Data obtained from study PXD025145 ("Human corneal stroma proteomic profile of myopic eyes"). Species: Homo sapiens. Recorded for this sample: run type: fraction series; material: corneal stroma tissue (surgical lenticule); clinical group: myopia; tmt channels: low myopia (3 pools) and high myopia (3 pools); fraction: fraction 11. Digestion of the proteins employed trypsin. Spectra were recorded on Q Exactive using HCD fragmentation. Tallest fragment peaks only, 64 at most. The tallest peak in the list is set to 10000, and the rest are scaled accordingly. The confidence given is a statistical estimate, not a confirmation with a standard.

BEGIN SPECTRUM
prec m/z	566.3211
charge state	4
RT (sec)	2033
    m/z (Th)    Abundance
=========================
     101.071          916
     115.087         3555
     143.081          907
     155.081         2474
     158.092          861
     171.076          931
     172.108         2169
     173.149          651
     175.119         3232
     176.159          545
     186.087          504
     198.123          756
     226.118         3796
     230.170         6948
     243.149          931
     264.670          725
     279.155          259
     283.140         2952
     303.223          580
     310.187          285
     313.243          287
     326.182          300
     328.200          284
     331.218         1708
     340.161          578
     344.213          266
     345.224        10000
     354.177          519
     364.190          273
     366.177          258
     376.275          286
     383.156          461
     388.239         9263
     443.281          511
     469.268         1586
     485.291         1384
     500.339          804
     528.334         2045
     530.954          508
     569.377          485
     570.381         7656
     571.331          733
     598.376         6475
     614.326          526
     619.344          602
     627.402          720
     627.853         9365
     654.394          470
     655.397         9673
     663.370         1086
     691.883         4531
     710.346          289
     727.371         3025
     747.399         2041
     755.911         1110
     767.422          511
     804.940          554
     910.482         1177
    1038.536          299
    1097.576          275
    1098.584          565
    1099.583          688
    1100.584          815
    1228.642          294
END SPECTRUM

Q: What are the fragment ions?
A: 175.12 y1 | 345.22 y3 | 279.16 y5^2+ | 614.33 y6 | 727.37 y7 | 364.19 y7^2+ | 571.33 y9^2+ | 627.85 y10^2+ | 663.37 y11^2+ | 691.88 y12^2+ | 755.91 y13^2+ | 331.22 b1 | 388.24 b2 | 485.29 b3 | 598.38 b4 | 655.40 b5 | 158.09 y1-NH3 | 328.20 y3-NH3 | 710.35 y7-NH3 | 619.34 y10-NH3^2+ | 747.40 y13-NH3^2+ | 303.22 a1 | 570.38 a4 | 627.40 a5 | 143.08 int P(+15.99)G-CO | 155.08 int GP | 171.08 int P(+15.99)G | 186.09 int QG | 198.12 int PQ-CO | 226.12 int PQ | 283.14 int GPQ | 340.16 int GPQG | 354.18 int PQGA | 383.16 int P(+15.99)GPD | 528.33 int P(+15.99)GK(+229.16) | 101.07 imm. Q | 230.17 cleaved tag

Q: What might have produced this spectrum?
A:
  (+229.16)-TGPIGPQGAP(+15.99)GK(+229.16)P(+15.99)GPDGLR 90%